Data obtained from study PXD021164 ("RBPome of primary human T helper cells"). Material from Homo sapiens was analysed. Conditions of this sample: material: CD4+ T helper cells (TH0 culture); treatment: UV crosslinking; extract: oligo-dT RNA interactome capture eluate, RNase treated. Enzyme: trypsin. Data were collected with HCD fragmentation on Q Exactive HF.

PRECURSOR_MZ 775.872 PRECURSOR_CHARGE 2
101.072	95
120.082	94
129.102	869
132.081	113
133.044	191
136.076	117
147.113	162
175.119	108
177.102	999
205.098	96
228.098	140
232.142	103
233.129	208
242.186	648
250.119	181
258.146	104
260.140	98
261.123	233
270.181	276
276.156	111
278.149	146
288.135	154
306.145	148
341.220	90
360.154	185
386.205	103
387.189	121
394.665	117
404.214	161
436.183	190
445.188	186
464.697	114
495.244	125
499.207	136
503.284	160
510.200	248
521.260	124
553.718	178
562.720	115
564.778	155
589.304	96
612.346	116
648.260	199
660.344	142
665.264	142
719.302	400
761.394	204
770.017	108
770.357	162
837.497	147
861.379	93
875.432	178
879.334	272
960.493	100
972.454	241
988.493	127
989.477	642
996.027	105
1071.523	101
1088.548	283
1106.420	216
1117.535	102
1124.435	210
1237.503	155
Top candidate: [+57.0215]-FTQEDEQLVQEK
Confidence: probable, 85%
Modified residues: carbamidomethylation on the N-terminus
Chemical formula: C66H103N17O26
Backbone bonds with an ion: 8 of 11
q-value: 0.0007
Taxon: Homo sapiens
Precursor neutral mass: 1549.729 Da
Order not fixed by the main ion series: D5-L8
Fragment matches:
m/z 177.102: a1
m/z 129.102: y1-18
m/z 147.113: y1
m/z 404.214: y3
m/z 503.284: y4
m/z 288.135: b2-18
m/z 306.145: b2
m/z 278.149: a2
m/z 988.493: y8
m/z 387.189: y3-17
m/z 276.156: y2
m/z 258.146: y2-18
m/z 386.205: y3-18
m/z 1117.535: y9
m/z 205.098: b1
m/z 101.072: imm Q
m/z 120.082: imm F
m/z 341.220: QLV internal